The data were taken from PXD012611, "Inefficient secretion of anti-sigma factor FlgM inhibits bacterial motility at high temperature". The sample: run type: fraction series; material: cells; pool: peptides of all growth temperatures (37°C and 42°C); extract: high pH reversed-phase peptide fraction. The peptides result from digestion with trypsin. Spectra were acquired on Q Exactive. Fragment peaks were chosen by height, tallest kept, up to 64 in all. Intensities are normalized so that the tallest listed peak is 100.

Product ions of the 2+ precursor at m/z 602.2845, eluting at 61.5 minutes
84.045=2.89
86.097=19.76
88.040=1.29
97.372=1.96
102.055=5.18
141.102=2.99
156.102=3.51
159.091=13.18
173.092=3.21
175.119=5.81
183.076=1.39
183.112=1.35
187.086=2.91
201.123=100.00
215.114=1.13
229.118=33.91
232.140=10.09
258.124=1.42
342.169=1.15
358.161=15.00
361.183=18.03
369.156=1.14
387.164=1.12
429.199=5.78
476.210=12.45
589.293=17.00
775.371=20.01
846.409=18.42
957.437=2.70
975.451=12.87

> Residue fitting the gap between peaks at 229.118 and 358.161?
The difference is 129.043, which corresponds to glutamate (E), residue mass 129.043.

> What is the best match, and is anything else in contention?
1) DIEAWLDEGR 99%

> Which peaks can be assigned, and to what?
84.05 imm E-H2O, 86.10 imm L/I, 88.04 a1, 102.06 imm E, 159.09 imm W, 175.12 y1, 201.12 a2, 215.11 y2-NH3, 229.12 b2, 232.14 y2, 258.12 int. AW, 358.16 b3, 361.18 y3, 369.16 int. EAW-H2O, 387.16 int. EAW, 429.20 b4, 476.21 y4, 589.29 y5, 775.37 y6, 846.41 y7, 957.44 y8-H2O, 975.45 y8

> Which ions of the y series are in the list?
y1, y2, y3, y4, y5, y6, y7 and y8.

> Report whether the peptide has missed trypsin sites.
No.